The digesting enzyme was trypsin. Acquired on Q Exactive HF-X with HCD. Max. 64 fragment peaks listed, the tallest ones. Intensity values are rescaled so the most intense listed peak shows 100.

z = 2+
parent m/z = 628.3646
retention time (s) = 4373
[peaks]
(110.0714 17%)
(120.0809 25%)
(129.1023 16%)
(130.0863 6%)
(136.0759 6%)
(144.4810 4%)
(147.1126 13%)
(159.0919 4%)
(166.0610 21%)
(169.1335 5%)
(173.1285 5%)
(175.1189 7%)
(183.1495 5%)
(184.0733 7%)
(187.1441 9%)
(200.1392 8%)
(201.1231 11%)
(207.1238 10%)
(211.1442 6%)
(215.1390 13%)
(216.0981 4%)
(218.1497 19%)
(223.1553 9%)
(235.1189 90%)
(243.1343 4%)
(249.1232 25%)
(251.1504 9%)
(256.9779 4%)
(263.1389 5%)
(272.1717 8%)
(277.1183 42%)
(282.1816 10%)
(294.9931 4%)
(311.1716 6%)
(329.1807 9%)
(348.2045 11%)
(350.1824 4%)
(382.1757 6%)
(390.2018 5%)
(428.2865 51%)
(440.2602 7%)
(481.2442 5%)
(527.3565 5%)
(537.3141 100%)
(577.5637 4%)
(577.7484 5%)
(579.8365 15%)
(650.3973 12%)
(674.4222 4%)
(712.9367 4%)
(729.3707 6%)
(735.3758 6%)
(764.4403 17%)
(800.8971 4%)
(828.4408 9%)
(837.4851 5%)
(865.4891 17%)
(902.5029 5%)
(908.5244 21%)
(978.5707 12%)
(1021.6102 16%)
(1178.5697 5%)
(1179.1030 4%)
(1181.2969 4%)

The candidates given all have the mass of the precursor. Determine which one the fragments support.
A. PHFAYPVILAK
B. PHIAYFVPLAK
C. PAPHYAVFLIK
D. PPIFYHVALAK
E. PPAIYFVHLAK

B fits best. Ion matches (b and y): 5 for A, 13 for B, 2 for C, 3 for D and 3 for E.

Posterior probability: 0.99
Explained peaks:
  110.07 immonium H
  120.08 immonium F
  129.10 y1-H2O
  130.09 y1-NH3
  136.08 immonium Y
  147.11 y1
  183.15 internal-PL-CO
  200.14 y2-H2O
  201.12 y2-NH3
  207.12 a2
  211.14 internal-PL
  218.15 y2
  223.16 internal-HI-CO
  235.12 b2
  251.15 internal-HI
  282.18 internal-PLA
  348.20 b3
  382.18 internal-AYF
  428.29 y4
  481.24 internal-AYFV
  527.36 y5
  579.84 y10^2+
  674.42 y6
  729.37 b6
  828.44 b7
  837.49 y7
  908.52 y8
  1021.61 y9